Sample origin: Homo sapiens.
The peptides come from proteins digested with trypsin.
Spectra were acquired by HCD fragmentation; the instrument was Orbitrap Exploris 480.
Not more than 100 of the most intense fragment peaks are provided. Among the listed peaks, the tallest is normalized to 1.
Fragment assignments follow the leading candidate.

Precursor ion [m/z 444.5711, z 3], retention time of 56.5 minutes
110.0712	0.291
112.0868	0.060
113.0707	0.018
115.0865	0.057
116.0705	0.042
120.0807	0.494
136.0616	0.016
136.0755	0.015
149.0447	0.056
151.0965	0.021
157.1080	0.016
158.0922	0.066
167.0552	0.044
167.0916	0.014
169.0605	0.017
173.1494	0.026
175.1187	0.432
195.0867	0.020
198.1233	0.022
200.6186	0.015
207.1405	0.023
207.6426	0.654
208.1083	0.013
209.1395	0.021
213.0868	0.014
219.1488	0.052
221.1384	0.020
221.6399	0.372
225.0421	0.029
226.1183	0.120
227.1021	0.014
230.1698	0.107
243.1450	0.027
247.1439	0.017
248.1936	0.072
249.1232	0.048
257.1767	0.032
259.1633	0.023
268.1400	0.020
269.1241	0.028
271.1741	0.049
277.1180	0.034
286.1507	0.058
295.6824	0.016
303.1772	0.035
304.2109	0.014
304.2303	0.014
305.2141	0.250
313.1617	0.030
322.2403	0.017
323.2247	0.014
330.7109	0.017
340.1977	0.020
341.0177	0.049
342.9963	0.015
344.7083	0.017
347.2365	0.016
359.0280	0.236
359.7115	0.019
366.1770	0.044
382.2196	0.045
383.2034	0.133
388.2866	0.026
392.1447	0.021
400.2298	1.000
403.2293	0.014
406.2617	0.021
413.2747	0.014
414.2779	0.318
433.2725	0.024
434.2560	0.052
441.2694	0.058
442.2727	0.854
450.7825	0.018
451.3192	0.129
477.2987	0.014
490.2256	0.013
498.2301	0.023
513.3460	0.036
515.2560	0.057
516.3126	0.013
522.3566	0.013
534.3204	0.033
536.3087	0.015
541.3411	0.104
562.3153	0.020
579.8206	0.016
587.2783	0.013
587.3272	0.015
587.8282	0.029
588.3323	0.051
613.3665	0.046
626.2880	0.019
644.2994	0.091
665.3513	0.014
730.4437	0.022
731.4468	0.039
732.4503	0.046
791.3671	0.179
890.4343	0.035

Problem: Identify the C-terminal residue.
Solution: R (arginine).

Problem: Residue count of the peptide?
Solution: Residues: 8.

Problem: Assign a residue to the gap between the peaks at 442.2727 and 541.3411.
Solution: Peak-to-peak difference 99.0684; matches valine (V), residue mass 99.0684.

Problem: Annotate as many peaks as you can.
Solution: 110.0712 imm H | 112.0868 imm R-NH3 | 120.0807 imm F | 157.1080 y1-H2O | 158.0922 y1-NH3 | 175.1187 y1 | 198.1233 int PQ-CO | 200.6186 y3 2+ | 213.0868 int DP | 219.1488 int VF-CO | 221.6399 b1 2+ | 226.1183 int PQ | 247.1439 int VF | 249.1232 y4-H2O 2+ | 271.1741 b2 2+ | 277.1180 int FE | 286.1507 y2-NH3 | 303.1772 y2 | 305.2141 tag ion | 344.7083 b3 2+ | 382.2196 y3-H2O | 383.2034 y3-NH3 | 392.1447 int FED | 400.2298 y3 | 414.2779 a1 | 442.2727 b1 | 498.2301 y4-NH3 | 513.3460 a2 | 515.2560 y4 | 541.3411 b2 | 626.2880 y5-H2O | 644.2994 y5 | 791.3671 y6 | 890.4343 y7

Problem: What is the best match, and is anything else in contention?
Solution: {"(tmtpro)-HVFEDPQR": "almost certain, 99%"}

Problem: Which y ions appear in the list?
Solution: y1, y2, y3, y4, y5, y6 and y7.

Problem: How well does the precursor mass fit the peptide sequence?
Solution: Error in ppm: -3.0 (calculated m/z 444.5724).

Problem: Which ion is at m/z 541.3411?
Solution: The peak at m/z 541.3411 comes from b2, that is, the first 2 residues (HV), charge 1+.